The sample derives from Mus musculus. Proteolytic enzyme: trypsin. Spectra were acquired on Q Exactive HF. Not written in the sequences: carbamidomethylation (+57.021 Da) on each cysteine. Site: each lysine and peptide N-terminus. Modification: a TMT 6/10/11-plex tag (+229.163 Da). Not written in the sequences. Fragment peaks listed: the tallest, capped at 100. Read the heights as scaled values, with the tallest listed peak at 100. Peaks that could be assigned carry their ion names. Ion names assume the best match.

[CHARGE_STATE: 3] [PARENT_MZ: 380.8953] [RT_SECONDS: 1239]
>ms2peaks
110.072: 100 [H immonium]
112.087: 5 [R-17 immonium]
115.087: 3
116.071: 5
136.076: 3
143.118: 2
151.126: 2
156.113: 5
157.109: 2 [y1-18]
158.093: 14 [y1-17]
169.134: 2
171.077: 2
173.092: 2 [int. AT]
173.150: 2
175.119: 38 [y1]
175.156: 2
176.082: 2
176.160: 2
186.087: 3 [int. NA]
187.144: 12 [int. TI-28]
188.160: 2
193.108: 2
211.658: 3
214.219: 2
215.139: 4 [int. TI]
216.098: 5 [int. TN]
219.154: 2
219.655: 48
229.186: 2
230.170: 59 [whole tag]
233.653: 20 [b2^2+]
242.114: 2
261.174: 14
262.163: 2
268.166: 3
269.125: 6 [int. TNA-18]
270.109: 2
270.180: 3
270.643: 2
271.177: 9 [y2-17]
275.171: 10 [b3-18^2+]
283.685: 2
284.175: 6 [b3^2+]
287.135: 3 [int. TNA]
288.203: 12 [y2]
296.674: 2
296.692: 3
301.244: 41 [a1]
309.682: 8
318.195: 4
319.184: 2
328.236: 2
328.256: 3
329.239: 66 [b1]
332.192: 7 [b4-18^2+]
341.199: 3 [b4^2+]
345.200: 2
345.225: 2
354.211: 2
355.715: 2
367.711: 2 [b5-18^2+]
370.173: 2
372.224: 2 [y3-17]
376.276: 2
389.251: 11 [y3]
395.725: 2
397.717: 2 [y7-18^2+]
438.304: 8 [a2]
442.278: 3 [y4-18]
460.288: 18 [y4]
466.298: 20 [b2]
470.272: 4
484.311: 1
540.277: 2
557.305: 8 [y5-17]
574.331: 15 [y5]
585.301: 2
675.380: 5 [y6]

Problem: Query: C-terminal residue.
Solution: Arginine, written R.

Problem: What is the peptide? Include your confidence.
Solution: VHTNATIR
How sure: 0.99

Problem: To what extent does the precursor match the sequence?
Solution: That is an error of +2.3 ppm, since the calculated m/z is 380.8944.